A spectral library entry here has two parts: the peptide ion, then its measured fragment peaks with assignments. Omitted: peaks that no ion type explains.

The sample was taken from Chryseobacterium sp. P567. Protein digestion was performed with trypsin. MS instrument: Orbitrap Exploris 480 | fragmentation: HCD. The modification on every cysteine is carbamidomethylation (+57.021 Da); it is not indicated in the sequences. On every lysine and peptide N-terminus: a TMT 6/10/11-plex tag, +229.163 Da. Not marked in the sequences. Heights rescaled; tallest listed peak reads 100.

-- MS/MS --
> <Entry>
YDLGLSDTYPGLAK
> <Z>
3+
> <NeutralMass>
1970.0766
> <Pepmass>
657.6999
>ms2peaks
136.076|91 imm. Y
143.118|2 int. LG-CO
155.081|32 int. PG
171.113|2 int. LG
189.087|2 int. DT-CO
199.071|6 int. DT-H2O
203.066|4 int. SD
217.082|3 int. DT
230.170|17 cleaved tag
268.165|12 int. PGL
286.103|16 int. SDT-H2O
304.114|4 int. SDT
318.145|2 int. YPG
339.203|3 int. PGLA
357.739|37 y5 2+
365.239|2 a1
376.276|32 y1
393.233|5 b1
447.312|54 y2
508.260|21 b2
560.397|21 y3
593.348|1 a3
617.418|50 y4
621.344|13 b3
678.366|50 b4
714.470|100 y5
763.455|10 a5
791.449|38 b5
850.484|2 a6
860.468|3 b6-H2O
877.537|3 y6
878.475|9 b6
975.497|2 b7-H2O
993.508|37 b7
1066.561|4 a8
1076.545|27 b8-H2O
1094.555|20 b8
1229.623|6 a9
1239.610|3 b9-H2O
1257.620|5 b9
P(correct): 0.99